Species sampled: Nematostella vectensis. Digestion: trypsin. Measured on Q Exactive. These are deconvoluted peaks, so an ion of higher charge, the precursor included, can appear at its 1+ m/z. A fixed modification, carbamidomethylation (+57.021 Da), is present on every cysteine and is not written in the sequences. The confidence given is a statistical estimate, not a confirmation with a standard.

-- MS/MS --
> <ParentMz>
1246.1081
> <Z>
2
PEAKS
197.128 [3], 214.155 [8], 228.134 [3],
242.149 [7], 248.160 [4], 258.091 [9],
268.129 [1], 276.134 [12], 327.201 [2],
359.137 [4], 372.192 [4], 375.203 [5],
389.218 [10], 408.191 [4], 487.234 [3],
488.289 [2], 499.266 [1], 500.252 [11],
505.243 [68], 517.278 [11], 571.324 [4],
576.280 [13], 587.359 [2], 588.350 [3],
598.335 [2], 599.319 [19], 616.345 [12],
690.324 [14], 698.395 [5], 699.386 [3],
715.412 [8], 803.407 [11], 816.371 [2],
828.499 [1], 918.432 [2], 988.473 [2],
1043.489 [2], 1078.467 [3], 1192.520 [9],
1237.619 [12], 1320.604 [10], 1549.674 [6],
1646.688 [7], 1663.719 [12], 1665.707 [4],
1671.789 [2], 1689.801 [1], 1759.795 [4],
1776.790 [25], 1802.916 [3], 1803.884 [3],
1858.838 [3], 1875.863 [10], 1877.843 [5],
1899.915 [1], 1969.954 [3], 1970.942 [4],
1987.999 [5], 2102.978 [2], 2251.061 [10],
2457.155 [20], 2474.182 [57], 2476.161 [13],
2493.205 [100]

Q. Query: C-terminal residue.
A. Lysine, symbol K.

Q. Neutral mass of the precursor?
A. By the relation M = (m/z − 1.00728) × 2, M is 2490.202 Da.

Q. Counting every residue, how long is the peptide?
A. 21 residues long.

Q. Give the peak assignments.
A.
mz,ion
248.160,y2 +TK
408.191,y3 +C
505.243,y4 +P
576.280,y5 +A
690.324,y6 +N
803.407,y7 +I
918.432,y8 +D
1078.467,y9 +C
1320.604,y11 +KN
1549.674,y13 +ND
1663.719,y14 +N
1776.790,y15 +L
1875.863,y16 +V
2102.978,y18 +QV
242.149,b2 +QI
389.218,b3 +F
517.278,b4 +Q
616.345,b5 +V
715.412,b6 +V
828.499,b7 +L
487.234,y4-H2O
1646.688,y14-NH3
1858.838,y16-NH3
1043.489,y18-NH3(2+)
372.192,b3-NH3
499.266,b4-H2O
500.252,b4-NH3
598.335,b5-H2O
599.319,b5-NH3
1671.789,b14-NH3
1969.954,b17-NH3
214.155,a2
588.350,a5
228.134,int. QV
258.091,int. PC
276.134,int. FQ
327.201,int. QVV
359.137,int. PCT
375.203,int. FQV
488.289,int. IFQV
1970.942,b17-NH3 13C

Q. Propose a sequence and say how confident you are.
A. QIFQVVLNNDKNCDINAPCTK
Conf.: firm, 99%
Also possible: none found

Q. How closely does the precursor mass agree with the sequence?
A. Calculated m/z 1246.1070 implies an error of +0.8 ppm.

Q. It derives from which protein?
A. Uncharacterized protein (NEMVEDRAFT_v1g203270, A7RWN6), residues 513 to 533.

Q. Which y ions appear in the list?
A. y2, y3, y4, y5, y6, y7, y8, y9, y11, y13, y14, y15, y16 and y18.